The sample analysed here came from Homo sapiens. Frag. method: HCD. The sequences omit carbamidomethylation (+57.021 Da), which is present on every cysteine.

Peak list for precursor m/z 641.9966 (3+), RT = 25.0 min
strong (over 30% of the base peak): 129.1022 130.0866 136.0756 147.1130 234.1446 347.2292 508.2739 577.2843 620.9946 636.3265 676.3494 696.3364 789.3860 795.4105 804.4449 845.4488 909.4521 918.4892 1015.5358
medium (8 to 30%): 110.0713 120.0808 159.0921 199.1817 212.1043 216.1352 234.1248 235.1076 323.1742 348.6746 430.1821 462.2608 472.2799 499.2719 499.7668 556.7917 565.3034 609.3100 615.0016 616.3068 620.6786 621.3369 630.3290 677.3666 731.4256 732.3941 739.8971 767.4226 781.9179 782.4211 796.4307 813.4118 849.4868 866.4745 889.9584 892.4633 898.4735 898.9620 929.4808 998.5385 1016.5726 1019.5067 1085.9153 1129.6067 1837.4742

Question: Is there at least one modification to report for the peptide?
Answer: Yes, record oxidation on M4.

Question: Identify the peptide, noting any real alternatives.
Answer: KGLM[Oxidation]YSVNPNKVDDLSK, 99%

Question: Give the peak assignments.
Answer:
129.1022  y(1)-H2O
130.0866  y(1)-NH3
136.0756  imm(Y)
147.1130  y(1)
212.1043  internal NP
216.1352  y(2)-H2O
234.1446  y(2)
347.2292  y(3)
348.6746  b(6)²⁺
462.2608  y(4)
499.2719  y(9)-H2O²⁺
499.7668  y(9)-NH3²⁺
508.2739  y(9)²⁺
556.7917  y(10)-NH3²⁺
565.3034  y(10)²⁺
577.2843  y(5)
609.3100  b(5)
616.3068  b(11)-NH3²⁺
636.3265  prec-NH3³⁺
676.3494  y(6)
696.3364  b(6)
789.3860  b(14)²⁺
795.4105  b(7)
804.4449  y(7)
813.4118  y(14)²⁺
845.4488  b(8)-CH4SO
909.4521  b(8)
918.4892  y(8)
1015.5358  y(9)
1129.6067  y(10)

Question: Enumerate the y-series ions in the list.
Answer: y1, y2, y3, y4, y5, y6, y7, y8, y9, y10 and y14.

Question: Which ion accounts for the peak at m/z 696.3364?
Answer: The ion b(6) gives the peak at m/z 696.3364; it corresponds to the first 6 residues (KGLMYS), charge 1+.

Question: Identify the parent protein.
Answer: Gastrokine-1 (GKN1, Q9NS71), residues 117 to 133.

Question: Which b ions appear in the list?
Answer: b5, b6, b7, b8 and b14.